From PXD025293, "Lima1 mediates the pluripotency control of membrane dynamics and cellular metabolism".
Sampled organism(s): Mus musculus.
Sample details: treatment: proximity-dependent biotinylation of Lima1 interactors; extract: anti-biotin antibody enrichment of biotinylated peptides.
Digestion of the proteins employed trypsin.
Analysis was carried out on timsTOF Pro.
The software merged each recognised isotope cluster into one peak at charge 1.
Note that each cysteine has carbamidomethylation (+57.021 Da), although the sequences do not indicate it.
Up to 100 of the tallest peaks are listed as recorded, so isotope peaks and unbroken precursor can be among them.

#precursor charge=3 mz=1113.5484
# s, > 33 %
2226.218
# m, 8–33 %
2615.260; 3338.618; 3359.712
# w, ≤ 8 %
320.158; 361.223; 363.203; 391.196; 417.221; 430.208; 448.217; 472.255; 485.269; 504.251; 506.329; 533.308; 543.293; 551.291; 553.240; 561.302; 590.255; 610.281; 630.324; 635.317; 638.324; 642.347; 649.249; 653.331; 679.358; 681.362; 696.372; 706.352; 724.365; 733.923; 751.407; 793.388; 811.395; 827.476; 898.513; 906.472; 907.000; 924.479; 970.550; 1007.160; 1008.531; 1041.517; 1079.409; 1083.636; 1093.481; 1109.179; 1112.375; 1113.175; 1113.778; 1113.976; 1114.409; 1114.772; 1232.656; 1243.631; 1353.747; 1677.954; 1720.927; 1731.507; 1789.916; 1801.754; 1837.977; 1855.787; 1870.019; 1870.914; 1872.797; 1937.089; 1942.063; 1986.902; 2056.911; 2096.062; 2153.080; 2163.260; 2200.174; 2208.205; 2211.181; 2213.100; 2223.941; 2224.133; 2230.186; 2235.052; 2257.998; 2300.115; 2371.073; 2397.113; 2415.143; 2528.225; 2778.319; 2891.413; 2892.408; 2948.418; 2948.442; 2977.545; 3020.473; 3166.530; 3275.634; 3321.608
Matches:
1) ATFAGLYSLDM[Oxidation]GEEGDQAIAEALAAPSHFVLK: 90%
Molecular formula: C149H228N36O49S | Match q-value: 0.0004 | Order taken from the database: A1-T2, G15-Q17, E21-A24, P26-H28, F29-K32
Fragment matches:
320.158 b3
363.203 a4
391.196 b4
430.208 b5-H2O
448.217 b5
506.329 y4
533.308 y10-NH3++
543.293 b6-H2O
561.302 b6
696.372 a7
706.352 b7-H2O
724.365 b7
733.923 y14++
793.388 b8-H2O
811.395 b8
827.476 y7
898.513 y8
906.472 b9-H2O
924.479 b9
1007.160 y29+++
1353.747 y13
1801.754 b17
1837.977 y18
1872.797 b18
2056.911 b20
2096.062 y20
2153.080 y21
2300.115 y22
2397.113 y23-H2O
2415.143 y23
2528.225 y24
2615.260 y25
2778.319 y26
2891.413 y27
2892.408 y27 iso1
2948.442 y28
3166.530 y30
3338.618 p